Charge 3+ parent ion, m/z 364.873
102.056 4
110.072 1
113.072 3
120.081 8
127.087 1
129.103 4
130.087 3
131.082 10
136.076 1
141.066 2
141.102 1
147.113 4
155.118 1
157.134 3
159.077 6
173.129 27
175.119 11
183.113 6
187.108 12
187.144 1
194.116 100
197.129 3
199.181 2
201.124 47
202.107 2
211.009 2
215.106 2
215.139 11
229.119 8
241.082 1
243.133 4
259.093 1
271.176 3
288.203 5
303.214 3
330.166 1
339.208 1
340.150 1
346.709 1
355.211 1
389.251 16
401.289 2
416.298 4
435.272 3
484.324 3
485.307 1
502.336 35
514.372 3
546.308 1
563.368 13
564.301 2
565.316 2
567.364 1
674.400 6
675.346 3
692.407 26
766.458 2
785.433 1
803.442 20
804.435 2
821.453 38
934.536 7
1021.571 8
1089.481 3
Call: ASLEEFLRK (0.99)
Calculated monoisotopic mass: 1091.5975 Da
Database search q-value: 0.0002
Precursor neutral mass: 1091.597 Da
Order not shown by the fragments: none
Labelled peaks: 102.056 imm E | 120.081 imm F | 129.103 y(1)-H2O | 130.087 y(1)-NH3 | 131.082 a(2) | 141.066 b(2)-H2O | 147.113 y(1) | 159.077 b(2) | 303.214 y(2) | 330.166 internal SLE | 346.709 y(5) 2+ | 416.298 y(3) | 546.308 internal EFLR | 563.368 y(4) | 674.400 y(5)-H2O | 692.407 y(5) | 803.442 y(6)-H2O | 821.453 y(6) | 934.536 y(7) | 1021.571 y(8)

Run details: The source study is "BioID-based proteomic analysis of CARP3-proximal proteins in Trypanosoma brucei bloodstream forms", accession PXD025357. The sample derives from Trypanosoma brucei. Conditions of this sample: material: cells; time: bloodstream form. Digest: trypsin. Source instrument: Q Exactive. Where isotope peaks gave a fragment's charge, it was converted to its singly charged m/z.